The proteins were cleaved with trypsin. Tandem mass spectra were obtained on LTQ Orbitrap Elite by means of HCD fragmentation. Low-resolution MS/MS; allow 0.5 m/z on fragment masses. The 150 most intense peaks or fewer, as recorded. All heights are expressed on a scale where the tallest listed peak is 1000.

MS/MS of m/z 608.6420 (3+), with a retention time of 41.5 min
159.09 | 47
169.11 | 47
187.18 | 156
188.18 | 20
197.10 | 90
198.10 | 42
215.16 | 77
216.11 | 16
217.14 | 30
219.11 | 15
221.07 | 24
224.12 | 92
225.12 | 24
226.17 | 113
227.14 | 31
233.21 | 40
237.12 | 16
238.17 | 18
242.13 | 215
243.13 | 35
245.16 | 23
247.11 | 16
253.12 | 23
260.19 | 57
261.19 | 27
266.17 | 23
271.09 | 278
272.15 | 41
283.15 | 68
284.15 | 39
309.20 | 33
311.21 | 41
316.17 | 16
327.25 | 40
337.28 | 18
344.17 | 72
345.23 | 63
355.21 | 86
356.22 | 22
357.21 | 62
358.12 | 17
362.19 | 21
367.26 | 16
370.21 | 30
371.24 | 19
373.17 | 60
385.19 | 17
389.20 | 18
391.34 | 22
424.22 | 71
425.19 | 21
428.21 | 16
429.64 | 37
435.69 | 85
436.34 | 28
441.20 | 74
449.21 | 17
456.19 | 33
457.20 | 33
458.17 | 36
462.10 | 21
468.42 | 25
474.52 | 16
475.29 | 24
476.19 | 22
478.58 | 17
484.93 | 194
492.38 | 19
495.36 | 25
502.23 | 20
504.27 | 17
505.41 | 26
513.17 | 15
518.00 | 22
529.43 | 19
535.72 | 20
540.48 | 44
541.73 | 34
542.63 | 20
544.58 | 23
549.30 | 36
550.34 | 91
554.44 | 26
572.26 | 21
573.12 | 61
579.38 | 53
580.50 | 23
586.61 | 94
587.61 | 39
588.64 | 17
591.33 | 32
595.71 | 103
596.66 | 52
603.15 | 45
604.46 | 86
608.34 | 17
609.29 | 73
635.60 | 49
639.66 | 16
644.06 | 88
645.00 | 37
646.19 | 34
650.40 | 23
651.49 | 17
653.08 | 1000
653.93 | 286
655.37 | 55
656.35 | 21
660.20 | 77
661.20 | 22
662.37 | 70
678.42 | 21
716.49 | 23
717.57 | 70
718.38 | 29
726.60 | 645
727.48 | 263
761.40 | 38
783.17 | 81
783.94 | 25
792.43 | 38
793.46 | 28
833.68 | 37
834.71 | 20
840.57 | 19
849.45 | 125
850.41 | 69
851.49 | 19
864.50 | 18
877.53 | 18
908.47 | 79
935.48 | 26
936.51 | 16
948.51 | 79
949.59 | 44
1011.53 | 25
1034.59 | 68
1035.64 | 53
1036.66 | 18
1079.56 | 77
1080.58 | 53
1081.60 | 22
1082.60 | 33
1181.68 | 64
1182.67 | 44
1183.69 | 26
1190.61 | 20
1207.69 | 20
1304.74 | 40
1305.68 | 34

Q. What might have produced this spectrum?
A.
#1 ASTIFPQMVGHTIAVHD, 0.99

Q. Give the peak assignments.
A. 159.09 [b2] | 187.18 [b4²⁺] | 242.13 [b3-H2O] | 260.19 [b3] | 271.09 [y2] | 355.21 [b4-H2O] | 356.22 [b4-H2O iso1] | 370.21 [y3] | 435.69 [y12³⁺] | 441.20 [y4] | 484.93 [y13³⁺] | 550.34 [y15-H2O³⁺ or y15-NH3³⁺] | 554.44 [y5] | 595.71 [y11-H2O²⁺ or y11-NH3²⁺] | 604.46 [y11²⁺] | 644.06 [y12-H2O²⁺] | 653.08 [y12²⁺] | 655.37 [y6] | 656.35 [y6 iso1] | 726.60 [y13²⁺] | 783.17 [y14²⁺] | 792.43 [y7] | 849.45 [y8] | 850.41 [y8 iso1] | 948.51 [y9] | 949.59 [y9 iso1] | 1079.56 [y10] | 1080.58 [y10 iso1] | 1207.69 [y11] | 1304.74 [y12] | 1305.68 [y12 iso1]

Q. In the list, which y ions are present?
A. y2, y3, y4, y5, y6, y7, y8, y9, y10, y11, y12, y13 and y14.